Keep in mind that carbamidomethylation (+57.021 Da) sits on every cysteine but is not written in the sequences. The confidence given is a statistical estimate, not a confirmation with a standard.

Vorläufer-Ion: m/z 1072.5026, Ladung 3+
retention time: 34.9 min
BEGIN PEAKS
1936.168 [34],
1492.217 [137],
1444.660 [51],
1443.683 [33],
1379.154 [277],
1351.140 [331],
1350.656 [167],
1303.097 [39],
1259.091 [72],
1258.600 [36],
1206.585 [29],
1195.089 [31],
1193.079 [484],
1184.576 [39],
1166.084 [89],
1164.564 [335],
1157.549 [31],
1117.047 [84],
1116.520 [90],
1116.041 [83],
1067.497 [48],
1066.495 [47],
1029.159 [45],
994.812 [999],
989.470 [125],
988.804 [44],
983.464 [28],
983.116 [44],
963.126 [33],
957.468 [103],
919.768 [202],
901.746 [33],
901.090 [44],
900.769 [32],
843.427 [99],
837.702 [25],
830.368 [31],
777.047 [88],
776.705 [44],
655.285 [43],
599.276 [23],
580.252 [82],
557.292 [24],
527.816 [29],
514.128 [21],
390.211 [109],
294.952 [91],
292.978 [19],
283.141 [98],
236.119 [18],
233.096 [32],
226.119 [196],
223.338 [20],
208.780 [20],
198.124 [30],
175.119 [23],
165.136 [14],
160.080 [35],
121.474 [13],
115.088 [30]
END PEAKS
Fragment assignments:
y1	175.119
b2	233.096
int. PQG	283.141
y3	390.211
b8	830.368
y16++	843.427
y19++	957.468
y30+++	994.812
parent-NH3+++	1066.495
y21++	1067.497
y22++	1116.041
y23++	1164.564
y24-NH3++	1184.576
y24++	1193.079
y25++	1258.600
y27++	1350.656
y28++	1379.154
Possible identities:
1. MTPQGPSMGPPGYGGNPSVRPGLAQSGMDQSR selected as M+1 [probable, 85%]
Modified residues: none; Theoretical neutral mass: 3213.4754 Da; Cleavages seen: 12 of 31; Source protein: SWI/SNF-related matrix-associated actin-dependent regulator of chromatin subfamily D member 1 (SMARCD1, Q96GM5); Residues: 69-100; Organism: Homo sapiens

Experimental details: Source species: Homo sapiens. enzyme=trypsin. Frag. method: HCD.